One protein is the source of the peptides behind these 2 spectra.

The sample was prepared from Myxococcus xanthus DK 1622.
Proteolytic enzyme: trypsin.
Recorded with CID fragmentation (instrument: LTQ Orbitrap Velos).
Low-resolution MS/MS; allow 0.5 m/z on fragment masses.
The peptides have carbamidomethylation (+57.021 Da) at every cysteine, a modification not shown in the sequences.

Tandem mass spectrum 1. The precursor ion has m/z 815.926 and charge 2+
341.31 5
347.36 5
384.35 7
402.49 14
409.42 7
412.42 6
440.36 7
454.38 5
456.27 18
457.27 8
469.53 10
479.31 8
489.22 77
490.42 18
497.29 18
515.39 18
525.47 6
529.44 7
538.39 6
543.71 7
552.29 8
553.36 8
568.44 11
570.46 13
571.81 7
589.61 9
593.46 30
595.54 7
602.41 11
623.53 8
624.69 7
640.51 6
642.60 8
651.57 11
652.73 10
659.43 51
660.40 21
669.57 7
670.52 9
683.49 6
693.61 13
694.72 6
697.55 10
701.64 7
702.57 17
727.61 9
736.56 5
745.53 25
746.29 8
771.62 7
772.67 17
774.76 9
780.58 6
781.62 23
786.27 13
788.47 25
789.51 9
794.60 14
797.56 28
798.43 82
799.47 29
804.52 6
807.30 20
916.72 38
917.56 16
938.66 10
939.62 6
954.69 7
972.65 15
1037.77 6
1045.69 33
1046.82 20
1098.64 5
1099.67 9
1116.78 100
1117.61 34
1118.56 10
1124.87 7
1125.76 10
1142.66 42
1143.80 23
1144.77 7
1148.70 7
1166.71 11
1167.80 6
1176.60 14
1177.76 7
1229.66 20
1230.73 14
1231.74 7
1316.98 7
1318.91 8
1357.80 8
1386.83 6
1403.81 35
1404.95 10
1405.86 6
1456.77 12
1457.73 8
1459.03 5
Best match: VQSSIAEQEGLSQVR
Confidence: almost certain, 99%
Fragment matches:
- 489.22: y4
- 602.41: y5
- 659.43: y6
- 788.47: y7
- 916.72: y8
- 1045.69: y9
- 1116.78: y10
- 1403.81: y13
- 702.57: y13^2
- 515.39: b5
- 972.65: b9
- 1142.66: b11
- 1357.80: b13
- 1456.77: b14
- 1098.64: y10-18
- 1099.67: y10-17
- 1386.83: y13-17
- 497.29: b5-18
- 568.44: b6-18
- 1229.66: b12 or y11
- 807.30: precursor-18^2
- 660.40: y6 13C
- 789.51: y7 13C
- 917.56: y8 13C
- 1046.82: y9 13C
- 1117.61: y10 13C
- 1143.80: b11 13C
- 1404.95: y13 13C
- 1457.73: b14 13C

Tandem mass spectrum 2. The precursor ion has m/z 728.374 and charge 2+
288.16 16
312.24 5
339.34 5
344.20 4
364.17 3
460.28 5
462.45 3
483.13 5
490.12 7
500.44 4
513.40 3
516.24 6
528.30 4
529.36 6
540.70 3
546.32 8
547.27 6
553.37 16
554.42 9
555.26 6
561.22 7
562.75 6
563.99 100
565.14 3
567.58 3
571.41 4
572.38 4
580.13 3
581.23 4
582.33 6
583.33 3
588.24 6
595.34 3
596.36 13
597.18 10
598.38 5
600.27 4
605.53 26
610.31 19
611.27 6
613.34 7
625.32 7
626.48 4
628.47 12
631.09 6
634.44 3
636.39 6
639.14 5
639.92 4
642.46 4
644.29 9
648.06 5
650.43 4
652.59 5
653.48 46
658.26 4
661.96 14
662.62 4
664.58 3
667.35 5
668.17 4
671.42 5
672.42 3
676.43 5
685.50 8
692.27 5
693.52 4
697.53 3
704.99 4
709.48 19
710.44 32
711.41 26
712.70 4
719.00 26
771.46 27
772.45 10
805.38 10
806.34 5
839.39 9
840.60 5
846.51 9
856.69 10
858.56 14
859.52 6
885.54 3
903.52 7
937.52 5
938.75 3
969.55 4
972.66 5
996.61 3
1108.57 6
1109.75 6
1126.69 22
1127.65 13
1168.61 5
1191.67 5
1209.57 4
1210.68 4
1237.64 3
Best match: LSEPGNSPLTGDLR
Confidence: almost certain, 99%
Fragment matches:
- 288.16: y2
- 460.28: y4
- 561.22: y5
- 771.46: y7
- 858.56: y8
- 972.66: y9
- 1126.69: y11
- 563.99: y11^2
- 628.47: y12^2
- 685.50: b7
- 996.61: b10
- 1168.61: b12
- 1237.64: y12-18
- 312.24: b3-18
- 581.23: b6-17
- 667.35: b7-18
- 772.45: y7 13C
- 859.52: y8 13C
- 1127.65: y11 13C

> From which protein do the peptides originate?
Molybdopterin oxidoreductase, iron-sulfur binding subunit (MXAN_6079, Q1CZF9).

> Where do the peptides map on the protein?
LSEPGNSPLTGDLR (228-241), VQSSIAEQEGLSQVR (433-447).

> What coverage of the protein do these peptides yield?
3% of the protein: 29 of 1064 residues.